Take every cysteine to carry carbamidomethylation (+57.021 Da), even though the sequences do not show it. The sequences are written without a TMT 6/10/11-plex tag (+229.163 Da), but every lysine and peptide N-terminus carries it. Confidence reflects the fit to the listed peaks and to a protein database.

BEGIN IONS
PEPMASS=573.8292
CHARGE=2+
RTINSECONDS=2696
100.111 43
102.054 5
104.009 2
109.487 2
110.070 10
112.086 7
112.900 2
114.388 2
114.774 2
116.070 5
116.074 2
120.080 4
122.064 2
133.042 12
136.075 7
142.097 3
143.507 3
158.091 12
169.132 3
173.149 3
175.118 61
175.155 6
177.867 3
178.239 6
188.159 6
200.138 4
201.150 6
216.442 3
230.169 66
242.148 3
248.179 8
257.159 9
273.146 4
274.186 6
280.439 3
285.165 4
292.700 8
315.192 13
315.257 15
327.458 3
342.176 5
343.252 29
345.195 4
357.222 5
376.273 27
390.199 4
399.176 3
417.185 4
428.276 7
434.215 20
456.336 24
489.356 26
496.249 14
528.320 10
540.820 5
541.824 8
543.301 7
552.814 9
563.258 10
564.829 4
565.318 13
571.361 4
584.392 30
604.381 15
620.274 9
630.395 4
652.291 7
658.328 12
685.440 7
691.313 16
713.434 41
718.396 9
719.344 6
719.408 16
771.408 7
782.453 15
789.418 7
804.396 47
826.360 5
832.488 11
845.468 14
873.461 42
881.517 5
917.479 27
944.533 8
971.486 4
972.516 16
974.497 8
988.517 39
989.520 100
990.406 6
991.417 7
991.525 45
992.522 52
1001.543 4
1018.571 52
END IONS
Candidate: LLQECVR - high
Mods: only the fixed ones
Calculated mass: 1145.6430 Da
Error: +0.8 ppm
Share of listed intensity explained: 36%
Bond coverage: 6 of 6
Protein: SEC14 like lipid binding 2 (SEC14L2, A0ABI7YFI6)
Location: 213-219
Measured neutral mass: 1145.644 Da
Stretches of unproven order: none
Peak assignments: 230.169 intact tag; 175.118 y1+; 804.396 y6+; 873.461 b5+; 713.434 b4+; 584.392 b3+; 343.252 b1+; 456.336 b2+; 434.215 y3+; 691.313 y5+; 315.257 a1+; 845.468 a5+; 133.042 Imm-C(cam); 158.091 y1-NH3+; 563.258 y4+; 257.159 y2-NH3+; 685.440 a4+; 112.086 Imm-R-NH3; 274.186 y2+; 102.054 Imm-E; 417.185 y3-NH3+

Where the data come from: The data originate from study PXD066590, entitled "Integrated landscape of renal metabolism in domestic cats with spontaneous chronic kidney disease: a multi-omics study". organism=Felis catus. Sample conditions: material: kidney cortex. Enzyme: trypsin. The instrument was Orbitrap Fusion Lumos.